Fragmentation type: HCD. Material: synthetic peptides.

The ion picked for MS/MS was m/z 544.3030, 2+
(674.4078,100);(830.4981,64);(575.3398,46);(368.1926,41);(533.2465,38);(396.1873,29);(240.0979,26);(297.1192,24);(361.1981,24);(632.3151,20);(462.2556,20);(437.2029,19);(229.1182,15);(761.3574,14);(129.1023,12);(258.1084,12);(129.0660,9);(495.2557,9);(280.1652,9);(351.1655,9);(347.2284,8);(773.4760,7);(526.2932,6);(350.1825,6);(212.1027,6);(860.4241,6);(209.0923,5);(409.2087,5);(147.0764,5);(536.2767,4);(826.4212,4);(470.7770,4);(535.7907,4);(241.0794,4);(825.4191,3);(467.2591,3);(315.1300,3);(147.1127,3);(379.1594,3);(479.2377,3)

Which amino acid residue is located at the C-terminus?
Lysine [K].

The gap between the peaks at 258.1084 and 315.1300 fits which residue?
For a gap of 57.0216, the match is glycine (G), with residue mass 57.0215.

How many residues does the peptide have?
Peptide length = 10 residues.

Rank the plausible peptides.
EQGVVIDSLK (confidence 99%)

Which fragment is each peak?
  147.1127 y1
  347.2284 y3
  462.2556 y4
  575.3398 y5
  674.4078 y6
  773.4760 y7
  830.4981 y8
  258.1084 b2
  315.1300 b3
  129.1023 y1-18
  470.7770 y9-18^2
  240.0979 b2-18
  241.0794 b2-17
  297.1192 b3-18
  396.1873 b4-18
  495.2557 b5-18
  535.7907 precursor-17^2
  229.1182 internal-ID

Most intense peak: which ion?
m/z 674.4078 corresponds to y6, i.e. the last 6 residues (VIDSLK), charge 1+.

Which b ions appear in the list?
b2 and b3.